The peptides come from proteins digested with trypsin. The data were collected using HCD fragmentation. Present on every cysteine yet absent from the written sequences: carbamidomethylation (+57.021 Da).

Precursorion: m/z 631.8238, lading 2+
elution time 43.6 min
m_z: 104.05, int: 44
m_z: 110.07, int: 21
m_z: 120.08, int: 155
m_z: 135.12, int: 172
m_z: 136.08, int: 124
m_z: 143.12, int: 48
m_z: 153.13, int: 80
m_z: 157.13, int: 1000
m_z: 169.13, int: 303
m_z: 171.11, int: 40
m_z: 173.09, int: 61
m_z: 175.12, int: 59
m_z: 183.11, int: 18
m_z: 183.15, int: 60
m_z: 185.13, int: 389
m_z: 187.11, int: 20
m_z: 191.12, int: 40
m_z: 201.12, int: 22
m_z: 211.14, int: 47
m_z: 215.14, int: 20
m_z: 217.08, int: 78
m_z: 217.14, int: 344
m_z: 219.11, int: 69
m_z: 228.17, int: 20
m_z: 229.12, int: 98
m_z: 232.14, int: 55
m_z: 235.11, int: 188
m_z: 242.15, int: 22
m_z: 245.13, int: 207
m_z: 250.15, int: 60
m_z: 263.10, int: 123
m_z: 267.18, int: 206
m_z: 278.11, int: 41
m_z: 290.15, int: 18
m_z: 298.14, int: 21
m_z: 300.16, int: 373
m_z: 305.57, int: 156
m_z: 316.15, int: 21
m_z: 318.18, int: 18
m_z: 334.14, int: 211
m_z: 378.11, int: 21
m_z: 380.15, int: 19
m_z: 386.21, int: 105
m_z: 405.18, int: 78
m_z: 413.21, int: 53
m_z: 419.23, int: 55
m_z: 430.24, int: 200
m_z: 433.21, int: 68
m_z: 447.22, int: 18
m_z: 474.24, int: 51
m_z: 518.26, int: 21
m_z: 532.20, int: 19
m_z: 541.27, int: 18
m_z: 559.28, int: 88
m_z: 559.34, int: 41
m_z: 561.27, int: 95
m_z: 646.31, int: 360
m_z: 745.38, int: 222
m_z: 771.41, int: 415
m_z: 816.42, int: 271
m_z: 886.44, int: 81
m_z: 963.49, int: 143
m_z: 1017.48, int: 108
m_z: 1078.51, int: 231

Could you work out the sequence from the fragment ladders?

The precursor sits at m/z 631.8238 with charge 2+, so the neutral mass is 1261.633 Da.

In the y series, reading runs from the C-terminus and begins at water plus a proton (19.018):
y1 153.13: +134.11 = K(+6.02)
y2 267.18: +114.05 = N
y3 430.24: +163.06 = Y
y4 559.28: +129.04 = E
y5 646.31: +87.03 = S
y6 745.38: +99.07 = V
y7 816.42: +71.04 = A
y8 963.49: +147.07 = F
y9 1078.51: +115.02 = D
MH+ minus the last y ion: 184.13 = a mass that would fit A + L/I

The b ladder begins at 1.007 (a proton) and is read from the N-terminus:
b2 185.13: +184.12 = a mass that would fit A + L/I
b3 300.16: +115.03 = D
b4 447.22: +147.06 = F
b5 518.26: +71.04 = A

Sequence with mass gaps: [184.12]DFAVSEYNK(+6.02).

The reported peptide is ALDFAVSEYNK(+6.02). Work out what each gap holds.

184.12 = AL (calculated 184.121)
Peptide mass: 1261.629 Da (calculated).

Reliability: confident, 99%
Ions assigned:
m/z 157.13: a2+
m/z 185.13: b2+
m/z 300.16: b3+
m/z 646.31: y5+
m/z 816.42: y7+
m/z 1078.51: y9+
m/z 745.38: y6+
m/z 334.14: internal DFA
m/z 267.18: y2+
m/z 430.24: y3+
m/z 235.11: internal DF-CO
m/z 135.12: y1-H2O+
m/z 120.08: imm F
m/z 963.49: y8+
m/z 136.08: imm Y
m/z 263.10: internal DF
m/z 229.12: internal LD
m/z 559.28: y4+
m/z 153.13: y1+
m/z 217.08: internal SE
m/z 219.11: internal FA
m/z 433.21: internal DFAV
m/z 250.15: y2-NH3+
m/z 419.23: a4+
m/z 413.21: y3-NH3+
m/z 143.12: internal AV-CO
m/z 278.11: internal YN
m/z 171.11: internal AV
m/z 191.12: internal FA-CO
m/z 201.12: internal LD-CO
m/z 518.26: b5+
m/z 316.15: internal VSE
m/z 298.14: internal VSE-H2O
m/z 187.11: internal VS
m/z 380.15: internal SEY
m/z 447.22: b4+
m/z 318.18: internal FAV
m/z 541.27: y4-H2O+